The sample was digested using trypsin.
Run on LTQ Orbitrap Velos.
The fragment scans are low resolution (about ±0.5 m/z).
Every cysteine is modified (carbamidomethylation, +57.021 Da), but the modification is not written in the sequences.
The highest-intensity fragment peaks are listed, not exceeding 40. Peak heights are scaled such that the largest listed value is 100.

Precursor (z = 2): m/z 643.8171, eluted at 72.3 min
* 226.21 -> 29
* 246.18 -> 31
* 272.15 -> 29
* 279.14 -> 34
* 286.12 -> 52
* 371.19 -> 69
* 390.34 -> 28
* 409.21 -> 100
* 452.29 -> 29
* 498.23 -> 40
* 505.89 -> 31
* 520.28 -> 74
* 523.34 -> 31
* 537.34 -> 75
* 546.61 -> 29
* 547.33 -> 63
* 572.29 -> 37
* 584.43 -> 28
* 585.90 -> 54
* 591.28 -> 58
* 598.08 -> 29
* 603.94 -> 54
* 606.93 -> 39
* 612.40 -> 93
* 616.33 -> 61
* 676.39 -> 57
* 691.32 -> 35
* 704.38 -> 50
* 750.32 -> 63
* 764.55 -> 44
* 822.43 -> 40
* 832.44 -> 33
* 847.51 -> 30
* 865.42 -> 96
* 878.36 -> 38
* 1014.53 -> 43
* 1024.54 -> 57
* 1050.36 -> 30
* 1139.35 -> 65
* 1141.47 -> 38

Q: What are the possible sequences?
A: FGGCTQVQYVK, probability 0.99

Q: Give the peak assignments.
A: 246.18 = y2, 409.21 = y3, 537.34 = y4, 750.32 = b7, 764.55 = y6, 865.42 = y7, 878.36 = b8, 1139.35 = y10

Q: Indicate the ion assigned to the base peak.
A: Peak m/z 409.21 -> y3: the last 3 residues (YVK), charge 1+.

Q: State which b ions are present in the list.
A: b7 and b8.

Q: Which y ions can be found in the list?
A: y2, y3, y4, y6, y7 and y10.